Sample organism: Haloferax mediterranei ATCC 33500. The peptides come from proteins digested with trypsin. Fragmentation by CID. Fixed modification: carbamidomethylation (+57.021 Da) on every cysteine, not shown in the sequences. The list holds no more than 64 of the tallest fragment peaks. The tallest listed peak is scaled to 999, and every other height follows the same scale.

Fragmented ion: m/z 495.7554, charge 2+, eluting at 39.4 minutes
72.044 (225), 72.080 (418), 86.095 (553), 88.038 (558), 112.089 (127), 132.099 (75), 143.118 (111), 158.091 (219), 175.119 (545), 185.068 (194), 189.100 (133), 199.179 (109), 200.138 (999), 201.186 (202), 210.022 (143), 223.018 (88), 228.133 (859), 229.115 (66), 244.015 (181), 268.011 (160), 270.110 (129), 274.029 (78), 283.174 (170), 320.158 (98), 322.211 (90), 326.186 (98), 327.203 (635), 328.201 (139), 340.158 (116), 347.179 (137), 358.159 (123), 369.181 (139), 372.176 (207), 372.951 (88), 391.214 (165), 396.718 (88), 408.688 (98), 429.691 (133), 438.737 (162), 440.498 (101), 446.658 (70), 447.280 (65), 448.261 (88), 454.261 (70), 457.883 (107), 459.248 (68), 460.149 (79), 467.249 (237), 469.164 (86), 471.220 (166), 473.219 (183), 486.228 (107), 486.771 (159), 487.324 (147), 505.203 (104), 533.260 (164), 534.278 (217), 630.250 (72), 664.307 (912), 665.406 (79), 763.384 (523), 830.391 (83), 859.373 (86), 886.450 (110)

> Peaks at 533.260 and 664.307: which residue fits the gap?
Peak-to-peak difference 131.047; matches methionine (M), residue mass 131.040.

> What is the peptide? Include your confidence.
NLVMGSVDR
Match confidence: 95%
Alternatives: -

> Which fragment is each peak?
200.138 → a2
664.307 → y6
228.133 → b2
327.203 → b3
88.038 → Imm-D
86.095 → Imm-L/I
175.119 → y1
763.384 → y7
72.080 → Imm-V
158.091 → y1-NH3
533.260 → y5
438.737 → y8^2